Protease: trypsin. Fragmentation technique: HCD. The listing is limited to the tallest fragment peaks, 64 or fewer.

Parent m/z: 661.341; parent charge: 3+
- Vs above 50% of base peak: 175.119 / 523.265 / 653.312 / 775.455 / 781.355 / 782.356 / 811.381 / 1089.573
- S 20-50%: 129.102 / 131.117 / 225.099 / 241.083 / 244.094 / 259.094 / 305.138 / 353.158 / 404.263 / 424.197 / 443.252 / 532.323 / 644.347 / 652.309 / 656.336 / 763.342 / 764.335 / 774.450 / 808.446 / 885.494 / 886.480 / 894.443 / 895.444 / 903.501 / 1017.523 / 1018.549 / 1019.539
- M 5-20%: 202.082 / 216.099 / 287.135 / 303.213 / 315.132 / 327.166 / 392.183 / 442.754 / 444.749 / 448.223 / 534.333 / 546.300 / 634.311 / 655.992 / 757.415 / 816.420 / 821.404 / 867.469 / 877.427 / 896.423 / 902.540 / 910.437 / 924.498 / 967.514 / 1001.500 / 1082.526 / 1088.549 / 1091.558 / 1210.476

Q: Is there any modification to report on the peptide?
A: No, nothing to report.

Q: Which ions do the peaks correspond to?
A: 175.12 [y_1 +R], 303.21 [y_2 +K], 404.26 [y_3 +T], 532.32 [y_4 +Q], 774.45 [y_6 +LE], 225.10 [b_2 +HS], 353.16 [b_3 +Q], 424.20 [b_4 +A], 523.27 [b_5 +V], 652.31 [b_6 +E], 781.36 [b_7 +E], 894.44 [b_8 +L], 644.35 [y_5-NH3], 757.42 [y_6-NH3], 442.75 [y_7-H2O 2+], 763.34 [b_7-H2O], 895.44 [b_16-H2O 2+], 287.14 [internal SQA], 315.13 [internal ADQ]

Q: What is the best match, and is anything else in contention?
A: HSQAVEELADQLEQTKR
Estimated confidence: confident
Alternative assignments: nothing close